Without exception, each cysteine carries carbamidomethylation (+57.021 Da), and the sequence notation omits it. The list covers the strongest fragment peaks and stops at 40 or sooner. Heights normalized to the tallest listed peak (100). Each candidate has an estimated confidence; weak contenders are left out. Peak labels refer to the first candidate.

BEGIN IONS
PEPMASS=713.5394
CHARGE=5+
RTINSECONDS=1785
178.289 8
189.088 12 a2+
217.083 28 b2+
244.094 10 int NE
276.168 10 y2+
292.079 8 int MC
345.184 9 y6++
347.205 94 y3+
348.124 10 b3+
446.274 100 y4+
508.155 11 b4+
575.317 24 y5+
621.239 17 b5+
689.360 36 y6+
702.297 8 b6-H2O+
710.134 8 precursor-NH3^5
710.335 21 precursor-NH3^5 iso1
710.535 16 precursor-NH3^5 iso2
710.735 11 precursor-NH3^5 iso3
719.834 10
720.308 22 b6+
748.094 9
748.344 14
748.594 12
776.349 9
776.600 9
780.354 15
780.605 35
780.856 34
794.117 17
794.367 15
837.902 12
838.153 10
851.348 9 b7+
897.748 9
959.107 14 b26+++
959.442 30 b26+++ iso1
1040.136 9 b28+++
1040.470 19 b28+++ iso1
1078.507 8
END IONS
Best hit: SEMCLVMEQMGLVVEAHHHEVATAGQNEVATR
Match confidence: very likely, 90%
Explained intensity: 70% | Bonds covered: 11 of 31 | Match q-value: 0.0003 | Species: Escherichia coli | Residues the ladder does not order: S1-E2, E8-Q26, T31-R32

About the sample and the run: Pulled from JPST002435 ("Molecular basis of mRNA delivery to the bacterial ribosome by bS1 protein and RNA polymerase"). Sampled organism(s): Escherichia coli. For digestion, trypsin was used. The peptide ions were fragmented by HCD; the mass spectrometer was Orbitrap Fusion Lumos.